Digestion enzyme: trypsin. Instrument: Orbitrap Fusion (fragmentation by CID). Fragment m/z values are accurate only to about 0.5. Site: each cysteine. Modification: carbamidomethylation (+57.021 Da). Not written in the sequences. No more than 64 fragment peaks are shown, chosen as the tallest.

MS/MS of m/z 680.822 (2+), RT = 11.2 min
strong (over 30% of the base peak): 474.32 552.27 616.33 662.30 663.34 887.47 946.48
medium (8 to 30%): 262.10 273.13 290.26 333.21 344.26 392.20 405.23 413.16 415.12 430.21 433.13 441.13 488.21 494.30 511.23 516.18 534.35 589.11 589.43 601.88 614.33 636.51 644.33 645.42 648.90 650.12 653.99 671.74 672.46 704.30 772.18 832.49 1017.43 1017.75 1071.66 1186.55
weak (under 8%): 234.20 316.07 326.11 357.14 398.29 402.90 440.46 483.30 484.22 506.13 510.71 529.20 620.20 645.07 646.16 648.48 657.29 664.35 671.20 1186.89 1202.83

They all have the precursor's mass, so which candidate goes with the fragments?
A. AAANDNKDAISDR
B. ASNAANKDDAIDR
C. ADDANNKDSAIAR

B.

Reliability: 99%
Peak annotations: b3 = 273.13; y2 = 290.26; a4 = 316.07; b4-H2O = 326.11; b4 = 344.26; b5-NH3 = 398.29; b5 = 415.12; y4 = 474.32; b6-H2O = 511.23; b6 = 529.20; y5 = 589.43; y11(2+) = 601.88; b7 = 657.29; p-H2O(2+) = 671.74; y6 = 704.30; b8 = 772.18; y7 = 832.49; b9 = 887.47; y8 = 946.48; y9 = 1017.43; b11 = 1071.66; b12 = 1186.55